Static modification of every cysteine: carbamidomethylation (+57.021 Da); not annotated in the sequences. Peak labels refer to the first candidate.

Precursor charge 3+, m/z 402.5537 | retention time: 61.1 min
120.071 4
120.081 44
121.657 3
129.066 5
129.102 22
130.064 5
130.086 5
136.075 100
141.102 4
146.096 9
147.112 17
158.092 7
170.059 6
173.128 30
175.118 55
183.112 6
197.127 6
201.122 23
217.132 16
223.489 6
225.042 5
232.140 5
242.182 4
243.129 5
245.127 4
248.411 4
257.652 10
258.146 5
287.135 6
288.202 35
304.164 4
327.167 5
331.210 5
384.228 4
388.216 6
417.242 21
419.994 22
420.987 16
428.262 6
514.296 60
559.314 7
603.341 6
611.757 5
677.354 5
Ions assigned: {"y1": 175.118, "y2": 304.164, "y3": 417.242, "y4": 514.296, "y4^2": 257.652, "y5": 677.354, "y1-NH3": 158.092, "y2-NH3": 287.135, "internal SGL": 258.146, "immonium Y": 136.075}
Top hit: ASSGLLYPLER
Probability correct: 98%
Modifications: none | Calculated monoisotopic mass: 1204.6452 Da | Precursor error: -4.9 ppm | Intensity explained: 44% | Bonds covered: 5 of 10 | Order not shown by the fragments: A1-L6

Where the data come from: The sample was sourced from Mus musculus. Recorded for this sample: material: male germ cells; fraction: fraction 3. Cleavage enzyme: trypsin. Fragmentation: HCD; instrument: Q Exactive HF.